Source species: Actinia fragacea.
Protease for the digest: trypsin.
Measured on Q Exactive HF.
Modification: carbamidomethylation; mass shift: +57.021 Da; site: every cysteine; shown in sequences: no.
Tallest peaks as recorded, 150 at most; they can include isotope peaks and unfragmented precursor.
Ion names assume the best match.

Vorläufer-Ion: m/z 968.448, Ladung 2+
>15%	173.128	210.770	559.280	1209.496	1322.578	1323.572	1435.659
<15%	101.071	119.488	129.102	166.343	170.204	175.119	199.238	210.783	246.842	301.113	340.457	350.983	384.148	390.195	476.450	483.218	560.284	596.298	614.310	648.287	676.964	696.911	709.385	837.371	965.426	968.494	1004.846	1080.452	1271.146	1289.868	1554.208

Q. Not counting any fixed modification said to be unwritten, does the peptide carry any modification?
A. No, none.

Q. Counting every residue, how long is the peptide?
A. A total of 17 residues.

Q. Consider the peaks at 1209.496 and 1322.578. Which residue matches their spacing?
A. The spacing comes out at 113.082. That corresponds to leucine or isoleucine (L/I), residue mass 113.084.

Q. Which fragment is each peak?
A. y1 +R (175.119); y5 (559.280); y7 +YD (837.371); y8 +Q (965.426); y8²⁺ (483.218); y9 +D (1080.452); y10 +E (1209.496); y11 +I (1322.578); y12 +I (1435.659); b6 (614.310); b6-H2O (596.298); b7-H2O (709.385); a2 (173.128); DGQ internal (301.113); imm Q (101.071); y5 isotope (560.284); y11 isotope (1323.572)

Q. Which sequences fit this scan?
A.
* TVDGQIIEDQYDPGTER (confidence 99%)

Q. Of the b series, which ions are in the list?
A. b6.

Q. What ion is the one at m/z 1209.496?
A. That's y10 at m/z 1209.496, in other words the last 10 residues (EDQYDPGTER), charge 1+.

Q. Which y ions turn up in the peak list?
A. y1, y5, y7, y8, y9, y10, y11 and y12.